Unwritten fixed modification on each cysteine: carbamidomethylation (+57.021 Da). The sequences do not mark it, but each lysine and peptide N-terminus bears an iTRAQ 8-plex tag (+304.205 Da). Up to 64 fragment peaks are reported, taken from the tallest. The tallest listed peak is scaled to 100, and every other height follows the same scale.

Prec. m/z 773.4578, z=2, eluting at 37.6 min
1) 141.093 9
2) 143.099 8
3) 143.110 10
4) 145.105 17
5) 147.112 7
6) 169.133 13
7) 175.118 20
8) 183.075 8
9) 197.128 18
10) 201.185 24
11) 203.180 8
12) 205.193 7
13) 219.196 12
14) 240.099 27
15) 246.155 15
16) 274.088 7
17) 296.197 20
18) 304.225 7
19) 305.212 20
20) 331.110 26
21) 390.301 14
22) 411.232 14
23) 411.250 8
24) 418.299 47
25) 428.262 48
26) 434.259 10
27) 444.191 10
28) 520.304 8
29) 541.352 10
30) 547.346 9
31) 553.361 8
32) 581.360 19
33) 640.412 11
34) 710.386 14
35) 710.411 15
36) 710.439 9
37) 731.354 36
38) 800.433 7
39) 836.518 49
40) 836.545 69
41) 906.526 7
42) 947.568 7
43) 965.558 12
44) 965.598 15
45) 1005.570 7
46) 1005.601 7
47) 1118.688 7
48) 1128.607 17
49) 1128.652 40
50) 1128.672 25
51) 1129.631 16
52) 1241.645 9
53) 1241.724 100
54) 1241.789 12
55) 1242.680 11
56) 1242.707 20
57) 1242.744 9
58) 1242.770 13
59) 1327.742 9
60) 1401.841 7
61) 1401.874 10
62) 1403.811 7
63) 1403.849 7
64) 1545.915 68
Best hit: LYEPVVIPVGR (prob. 0.99)
Modifications: only the fixed ones
Chemical formula: C66[13C]7H120N17[15N]O18
Theoretical neutral mass: 1544.9233 Da
Error: -14.4 ppm
Matched intensity: 35%
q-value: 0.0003
From protein: Neutrophil cytosolic factor 2 (NCF2, A0ABI7WDA0)
Protein positions: 171-181
Taxon: Felis catus
Residues whose order the peaks leave open: P4-V5, P8-G10
Annotated peaks: 175.118 y1; 296.197 int PVV; 305.212 intact tag; 390.301 a1; 411.232 y4-NH3; 418.299 b1; 428.262 y4; 541.352 y5; 553.361 a2; 581.360 b2; 640.412 y6; 710.411 b3; 836.545 y8; 906.526 b5; 947.568 y9-H2O; 965.598 y9; 1005.601 b6; 1118.688 b7; 1128.652 y10

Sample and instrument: This sample is of Felis catus origin. Conditions of this sample: time: 7 days post-infection. Digested with trypsin. Spectrometer: TripleTOF 5600.